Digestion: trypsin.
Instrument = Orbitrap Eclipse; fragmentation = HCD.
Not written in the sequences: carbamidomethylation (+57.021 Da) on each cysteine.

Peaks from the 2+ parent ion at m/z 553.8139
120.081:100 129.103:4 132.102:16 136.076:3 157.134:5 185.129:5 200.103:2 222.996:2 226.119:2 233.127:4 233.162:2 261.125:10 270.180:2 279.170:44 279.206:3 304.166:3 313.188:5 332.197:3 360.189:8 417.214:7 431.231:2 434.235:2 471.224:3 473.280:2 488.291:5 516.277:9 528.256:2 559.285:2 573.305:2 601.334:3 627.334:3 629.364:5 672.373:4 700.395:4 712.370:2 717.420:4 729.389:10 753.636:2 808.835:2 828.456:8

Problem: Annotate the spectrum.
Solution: 132.102 [y1+ +L], 279.170 [y2+ +F], 185.129 [b2+ +LA], 313.188 [b3+ +Q], 573.305 [b5+ +PY], 672.373 [b6+ +V], 729.389 [b7+ +G], 828.456 [b8+ +V], 712.370 [b7-NH3+], 157.134 [a2+], 200.103 [AQ internal], 226.119 [QP internal], 233.127 [PY-CO internal], 261.125 [PY internal], 304.166 [GVF internal], 360.189 [PYV internal], 417.214 [PYVG internal], 120.081 [immonium F], 136.076 [immonium Y]

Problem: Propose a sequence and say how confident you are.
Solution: LAQPYVGVFL
How sure: 99%

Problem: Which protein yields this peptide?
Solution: Lon protease homolog, mitochondrial (Lonp1, A0A9J7G0I4), residues 157 to 166.